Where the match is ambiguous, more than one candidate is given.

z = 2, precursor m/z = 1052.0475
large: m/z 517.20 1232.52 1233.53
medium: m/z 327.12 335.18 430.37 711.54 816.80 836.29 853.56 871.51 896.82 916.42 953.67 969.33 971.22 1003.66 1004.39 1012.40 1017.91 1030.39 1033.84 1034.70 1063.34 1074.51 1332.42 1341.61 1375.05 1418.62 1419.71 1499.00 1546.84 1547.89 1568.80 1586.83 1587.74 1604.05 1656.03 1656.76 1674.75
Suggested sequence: TGEVLGQSVSAASGNEVSPSVK - probable
Elemental formula: C87H147N25O35; Precursor error: +14.9 ppm; Matched intensity: 55%; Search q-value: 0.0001; Order not fixed by the main ion series: T1-G6, S8-V9, S10-A11, G14-V17, P19-K22
Fragment assignments:
ion	m/z
y4	430.37
y5	517.20
b9-H2O	853.56
b9	871.51
y9	916.42
y10	1003.66
b11-NH3	1012.40
y11	1074.51
y13	1232.52
y13 isotope	1233.53
b15-NH3	1341.61
y15	1418.62
y15 isotope	1419.71
y16	1546.84
b17-H2O	1568.80
b17	1586.83
b18-NH3	1656.76

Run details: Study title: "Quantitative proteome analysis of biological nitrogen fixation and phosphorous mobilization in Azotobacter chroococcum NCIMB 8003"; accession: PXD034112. The proteins were cleaved with trypsin. For these measurements the instrument was Orbitrap Fusion and fragmentation was done by CID. Fragment masses are of low resolution, good to about 0.5 m/z.